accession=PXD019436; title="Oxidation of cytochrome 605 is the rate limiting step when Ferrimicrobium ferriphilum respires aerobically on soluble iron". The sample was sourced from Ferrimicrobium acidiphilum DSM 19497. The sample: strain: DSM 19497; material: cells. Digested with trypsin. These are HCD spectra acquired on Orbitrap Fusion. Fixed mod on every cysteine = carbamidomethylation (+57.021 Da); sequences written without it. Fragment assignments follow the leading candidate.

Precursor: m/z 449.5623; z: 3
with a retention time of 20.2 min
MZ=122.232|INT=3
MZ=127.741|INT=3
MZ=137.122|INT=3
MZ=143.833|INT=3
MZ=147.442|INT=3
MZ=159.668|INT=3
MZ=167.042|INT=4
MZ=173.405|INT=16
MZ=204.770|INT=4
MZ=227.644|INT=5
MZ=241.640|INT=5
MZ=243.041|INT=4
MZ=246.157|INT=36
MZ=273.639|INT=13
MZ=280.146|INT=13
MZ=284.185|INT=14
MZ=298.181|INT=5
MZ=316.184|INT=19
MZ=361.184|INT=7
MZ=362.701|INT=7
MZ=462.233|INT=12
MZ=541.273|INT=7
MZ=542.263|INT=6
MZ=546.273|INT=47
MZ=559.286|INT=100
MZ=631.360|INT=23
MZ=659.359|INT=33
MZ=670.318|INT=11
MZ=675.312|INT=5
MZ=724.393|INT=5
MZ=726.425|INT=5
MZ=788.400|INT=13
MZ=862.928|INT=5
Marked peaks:
246.157 → y2
361.184 → y3
462.233 → y4
559.286 → y5
280.146 → y5²⁺
546.273 → b4
273.639 → b4²⁺
659.359 → b5
788.400 → b6
541.273 → y5-H2O
542.263 → y5-NH3
670.318 → y6-H2O
631.360 → a5
Proposed peptide: LREM(+15.99)IEPTDAR
Conf.: firm, 99%
Theoretical neutral mass: 1345.6660 Da | Precursor error: -0.7 ppm | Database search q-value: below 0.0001 | Source protein: DNA-directed RNA polymerase subunit beta' (rpoC, A0A0D8FX28) | Position in protein: 284-294 | Neutral mass: 1345.665 Da | Order taken from the database: L1-M4, A10-R11